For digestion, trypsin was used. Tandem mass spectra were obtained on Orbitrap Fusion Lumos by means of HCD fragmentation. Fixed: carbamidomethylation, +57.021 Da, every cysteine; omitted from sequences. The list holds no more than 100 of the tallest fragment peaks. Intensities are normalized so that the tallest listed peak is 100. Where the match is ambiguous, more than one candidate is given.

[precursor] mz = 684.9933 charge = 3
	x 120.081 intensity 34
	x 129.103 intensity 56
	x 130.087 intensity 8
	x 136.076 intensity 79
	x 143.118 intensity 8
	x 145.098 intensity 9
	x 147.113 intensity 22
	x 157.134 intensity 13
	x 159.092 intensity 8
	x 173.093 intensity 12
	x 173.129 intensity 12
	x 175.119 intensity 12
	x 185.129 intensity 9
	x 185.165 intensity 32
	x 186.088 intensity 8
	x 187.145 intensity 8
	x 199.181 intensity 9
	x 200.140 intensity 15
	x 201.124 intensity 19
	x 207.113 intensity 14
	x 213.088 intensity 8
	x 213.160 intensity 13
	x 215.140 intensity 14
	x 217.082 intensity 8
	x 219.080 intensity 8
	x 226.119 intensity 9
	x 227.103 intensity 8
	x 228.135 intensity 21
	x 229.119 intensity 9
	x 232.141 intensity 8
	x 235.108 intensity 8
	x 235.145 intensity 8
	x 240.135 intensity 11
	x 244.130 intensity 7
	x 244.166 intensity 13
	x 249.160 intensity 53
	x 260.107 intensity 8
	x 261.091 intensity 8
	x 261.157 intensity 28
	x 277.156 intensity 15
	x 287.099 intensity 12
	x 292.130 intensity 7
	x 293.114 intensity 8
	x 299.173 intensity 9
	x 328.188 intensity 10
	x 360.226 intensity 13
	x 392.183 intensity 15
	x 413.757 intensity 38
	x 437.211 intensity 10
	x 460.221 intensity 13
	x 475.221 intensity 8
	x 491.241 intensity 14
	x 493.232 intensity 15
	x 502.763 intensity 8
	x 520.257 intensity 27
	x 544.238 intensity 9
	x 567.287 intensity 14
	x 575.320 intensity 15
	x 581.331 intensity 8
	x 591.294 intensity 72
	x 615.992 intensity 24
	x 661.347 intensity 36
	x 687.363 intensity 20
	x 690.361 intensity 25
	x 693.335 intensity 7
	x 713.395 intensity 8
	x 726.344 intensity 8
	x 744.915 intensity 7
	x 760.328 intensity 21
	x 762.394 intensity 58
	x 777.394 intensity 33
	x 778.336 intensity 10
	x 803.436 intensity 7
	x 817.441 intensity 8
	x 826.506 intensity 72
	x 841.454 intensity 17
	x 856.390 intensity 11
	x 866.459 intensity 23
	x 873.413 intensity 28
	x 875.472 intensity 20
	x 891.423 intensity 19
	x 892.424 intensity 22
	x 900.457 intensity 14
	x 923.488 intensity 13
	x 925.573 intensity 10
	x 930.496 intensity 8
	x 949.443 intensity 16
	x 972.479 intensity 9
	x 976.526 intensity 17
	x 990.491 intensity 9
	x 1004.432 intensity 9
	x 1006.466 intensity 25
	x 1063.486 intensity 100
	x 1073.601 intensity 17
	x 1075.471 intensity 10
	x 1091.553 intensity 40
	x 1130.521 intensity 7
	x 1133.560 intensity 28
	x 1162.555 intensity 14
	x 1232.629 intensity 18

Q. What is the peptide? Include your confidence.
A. ATENGAFSLVGGGDSVACVNK, confident

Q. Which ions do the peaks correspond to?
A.
120.081  immonium F
129.103  y1-H2O
130.087  y1-NH3
145.098  a2
147.113  y1
173.093  b2
244.130  y2-NH3
261.157  y2
287.099  internal GGGD
360.226  y3
475.221  y9 2+
520.257  y4
544.238  b6
591.294  y5
690.361  y6
760.328  b8-H2O
777.394  y7
778.336  b8
873.413  b9-H2O
891.423  b9
892.424  y8
949.443  y9
972.479  b10-H2O
990.491  b10
1006.466  y10
1063.486  y11
1162.555  y12
Probable co-eluting peptide: LYDTLTGIQMGR, 2+, precursor 684.35. Ions: y1 175.119, y2 232.141, b2 277.156, b3 392.183, y4 491.241, b4 493.232, y6 661.347, y7 762.394, y9 976.526, y10 1091.553